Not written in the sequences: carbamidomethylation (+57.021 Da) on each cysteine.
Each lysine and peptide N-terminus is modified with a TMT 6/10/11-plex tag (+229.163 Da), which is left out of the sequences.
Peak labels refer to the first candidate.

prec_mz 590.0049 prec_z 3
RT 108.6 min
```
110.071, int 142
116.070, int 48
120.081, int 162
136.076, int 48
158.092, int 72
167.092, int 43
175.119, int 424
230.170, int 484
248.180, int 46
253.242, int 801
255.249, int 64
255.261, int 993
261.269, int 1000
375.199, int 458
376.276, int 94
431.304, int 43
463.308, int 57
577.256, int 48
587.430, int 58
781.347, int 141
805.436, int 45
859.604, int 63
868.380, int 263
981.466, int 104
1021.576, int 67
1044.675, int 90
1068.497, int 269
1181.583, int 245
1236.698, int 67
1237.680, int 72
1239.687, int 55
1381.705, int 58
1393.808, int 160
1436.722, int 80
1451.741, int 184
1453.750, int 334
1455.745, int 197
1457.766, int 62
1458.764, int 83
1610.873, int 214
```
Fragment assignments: {"immonium F": 120.081, "y1-17": 158.092, "y1": 175.119, "whole tag": 230.170, "y3": 375.199, "y5": 577.256, "b1": 587.430, "y7": 781.347, "y8": 868.380, "y9": 981.466, "b6": 1044.675, "y10": 1068.497, "y11": 1181.583, "b9": 1393.808}
Best candidate: KISLSGFSDAER
Confidence in the match: 99%
Close rivals: none in contention
Formula: C72[13C]8H132N18[15N]2O24; Theoretical neutral mass: 1766.9932 Da; Error: -0.2 ppm; Share of listed intensity explained: 38%; Backbone bonds with an ion: 9 of 11; Protein's organism: Mytilus galloprovincialis; Order not shown by the fragments: S8-D9, A10-E11

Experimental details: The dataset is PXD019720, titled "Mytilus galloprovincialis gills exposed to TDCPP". This one is from Mytilus galloprovincialis. Conditions of this sample: run type: fraction series; material: gills; mixed conditions: control, solvent control (acetone) and TDCPP 10 µg/L at 7 and 28 days; extract: high pH reversed-phase peptide fraction; fraction: fraction 6. Proteolysis: trypsin. Run on LTQ Orbitrap Elite.